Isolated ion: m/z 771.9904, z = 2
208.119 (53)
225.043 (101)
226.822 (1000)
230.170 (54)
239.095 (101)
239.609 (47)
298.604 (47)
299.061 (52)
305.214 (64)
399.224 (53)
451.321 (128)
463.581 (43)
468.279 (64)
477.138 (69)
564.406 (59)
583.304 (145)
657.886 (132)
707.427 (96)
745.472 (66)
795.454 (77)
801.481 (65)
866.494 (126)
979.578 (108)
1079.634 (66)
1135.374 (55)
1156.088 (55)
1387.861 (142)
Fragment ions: tag ion at 305.21, int. DLVA at 399.22, y1 at 451.32, b1 at 468.28, y2 at 564.41, b2 at 583.30, b4 at 795.45, b5 at 866.49, b6 at 979.58
Best match: (+304.21)-YDLVAILK(+304.21) (99%)
Calculated monoisotopic mass: 1541.9678 Da
Matched intensity: 27%
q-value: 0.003

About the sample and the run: enzyme=trypsin. Data acquired on Orbitrap Fusion Lumos.